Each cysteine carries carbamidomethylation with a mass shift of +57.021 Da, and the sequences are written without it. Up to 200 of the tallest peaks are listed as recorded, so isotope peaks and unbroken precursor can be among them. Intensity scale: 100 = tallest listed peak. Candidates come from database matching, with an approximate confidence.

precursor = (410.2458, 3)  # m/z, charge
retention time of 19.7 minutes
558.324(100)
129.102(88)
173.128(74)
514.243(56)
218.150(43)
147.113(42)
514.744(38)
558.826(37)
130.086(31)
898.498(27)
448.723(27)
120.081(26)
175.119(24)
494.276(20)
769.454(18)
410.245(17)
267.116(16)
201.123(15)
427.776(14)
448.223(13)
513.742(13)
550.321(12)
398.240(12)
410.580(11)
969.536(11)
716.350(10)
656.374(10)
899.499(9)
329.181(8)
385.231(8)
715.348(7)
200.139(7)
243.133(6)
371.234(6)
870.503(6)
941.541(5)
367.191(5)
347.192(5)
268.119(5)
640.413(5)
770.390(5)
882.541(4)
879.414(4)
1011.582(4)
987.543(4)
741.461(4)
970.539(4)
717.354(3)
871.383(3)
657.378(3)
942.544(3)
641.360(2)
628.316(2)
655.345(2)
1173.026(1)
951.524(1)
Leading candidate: IKRLEELEAK
Estimated probability: 99%
Elemental formula: C54H97N15O17 | Explained intensity: 52% | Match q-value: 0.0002 | Protein's organism: Homo sapiens | Residues whose order the peaks leave open: R3-E5
Ions assigned: y1-H2O at 129.102; y1-NH3 at 130.086; y1 at 147.113; y2-H2O at 200.139; y2-NH3 at 201.123; y2 at 218.150; y3-H2O at 329.181; y3 at 347.192; b6++ at 385.231; precursor+++ at 410.245; precursor+++ 13C at 410.580; y8++ at 494.276; y9++ at 558.324; y9++ 13C at 558.826; b5 at 640.413; a6 at 741.461; b6 at 769.454; b7 at 882.541; y8-H2O at 969.536; y8-H2O 13C at 970.539; y8 at 987.543; b8 at 1011.582

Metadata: Organism(s): Homo sapiens. Protease used: trypsin. Peptide fragmentation: HCD.